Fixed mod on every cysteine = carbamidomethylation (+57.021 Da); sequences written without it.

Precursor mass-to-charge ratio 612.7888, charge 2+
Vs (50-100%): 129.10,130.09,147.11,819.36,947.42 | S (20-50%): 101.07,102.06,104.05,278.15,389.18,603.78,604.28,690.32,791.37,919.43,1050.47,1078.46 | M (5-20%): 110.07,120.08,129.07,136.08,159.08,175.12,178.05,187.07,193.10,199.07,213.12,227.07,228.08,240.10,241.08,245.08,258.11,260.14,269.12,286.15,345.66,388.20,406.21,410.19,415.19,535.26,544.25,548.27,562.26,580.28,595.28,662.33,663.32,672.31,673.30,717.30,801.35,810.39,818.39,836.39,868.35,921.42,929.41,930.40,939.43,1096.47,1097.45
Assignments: [(101.07, "imm Q"), (102.06, "a_1"), (104.05, "imm M"), (120.08, "imm F"), (129.10, "y_1-18"), (130.09, "y_1-17"), (147.11, "y_1"), (240.10, "QE-18 internal"), (258.11, "QE internal"), (260.14, "y_2-18"), (269.12, "b_2-17"), (278.15, "y_2"), (286.15, "b_2"), (345.66, "b_5^2+"), (388.20, "y_3-18"), (389.18, "y_3-17"), (406.21, "y_3"), (410.19, "b_6^2+"), (415.19, "b_3"), (535.26, "y_4"), (544.25, "b_4-18"), (548.27, "y_8^2+"), (562.26, "b_4"), (603.78, "p-18^2+"), (604.28, "p-17^2+"), (662.33, "a_5"), (663.32, "y_5"), (672.31, "b_5-18"), (673.30, "b_5-17"), (690.32, "b_5"), (791.37, "a_6"), (801.35, "b_6-18"), (810.39, "y_6"), (819.36, "b_6"), (919.43, "a_7"), (921.42, "y_7-18"), (929.41, "b_7-18"), (930.40, "b_7-17"), (939.43, "y_7"), (947.42, "b_7"), (1050.47, "a_8"), (1078.46, "b_8")]
Peptide: EREFQEQMK
Conf.: almost certain, 99%
Theoretical neutral mass: 1223.5605 Da
Precursor error: +2.1 ppm
Share of listed intensity explained: 81%
Bond coverage: 8 of 8

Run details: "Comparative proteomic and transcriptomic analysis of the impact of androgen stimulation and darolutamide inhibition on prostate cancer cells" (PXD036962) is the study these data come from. This one is from Homo sapiens. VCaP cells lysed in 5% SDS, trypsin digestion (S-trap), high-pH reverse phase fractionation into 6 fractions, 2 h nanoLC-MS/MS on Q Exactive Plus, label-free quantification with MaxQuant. Conditions of this sample: strain: VCaP; material: prostate cancer cell line. Protease for the digest: trypsin. Acquisition details: instrument Q Exactive Plus, fragmentation HCD.